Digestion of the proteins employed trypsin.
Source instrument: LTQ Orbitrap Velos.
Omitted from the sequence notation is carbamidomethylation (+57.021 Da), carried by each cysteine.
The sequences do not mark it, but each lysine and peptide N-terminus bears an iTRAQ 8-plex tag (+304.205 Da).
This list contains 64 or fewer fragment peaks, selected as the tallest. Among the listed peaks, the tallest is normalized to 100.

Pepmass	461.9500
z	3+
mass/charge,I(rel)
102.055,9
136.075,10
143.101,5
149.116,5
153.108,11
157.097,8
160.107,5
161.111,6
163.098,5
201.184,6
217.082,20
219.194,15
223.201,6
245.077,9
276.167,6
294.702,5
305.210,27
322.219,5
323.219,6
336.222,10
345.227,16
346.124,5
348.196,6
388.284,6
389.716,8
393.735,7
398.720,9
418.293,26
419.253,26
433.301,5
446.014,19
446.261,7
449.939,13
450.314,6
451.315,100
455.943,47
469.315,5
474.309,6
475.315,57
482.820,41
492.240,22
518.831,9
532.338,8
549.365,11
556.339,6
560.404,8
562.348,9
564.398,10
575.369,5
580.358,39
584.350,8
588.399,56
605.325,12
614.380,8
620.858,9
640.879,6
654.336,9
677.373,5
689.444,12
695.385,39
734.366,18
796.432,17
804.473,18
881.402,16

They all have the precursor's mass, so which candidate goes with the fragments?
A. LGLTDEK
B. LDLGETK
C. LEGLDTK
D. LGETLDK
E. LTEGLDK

Answer: A

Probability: 0.99
Annotated peaks: 451.32 y1 | 580.36 y2 | 695.39 y3 | 348.20 y3^2 | 796.43 y4 | 398.72 y4^2 | 418.29 b1 | 475.32 b2 | 588.40 b3 | 689.44 b4 | 804.47 b5 | 562.35 y2-H2O | 677.37 y3-H2O | 389.72 y4-H2O^2 | 446.26 y5-H2O^2 | 560.40 a3 | 455.94 p-H2O^3 | 217.08 int(TD) | 245.08 int(DE) | 346.12 int(TDE) | 102.06 immonium E | 305.21 whole tag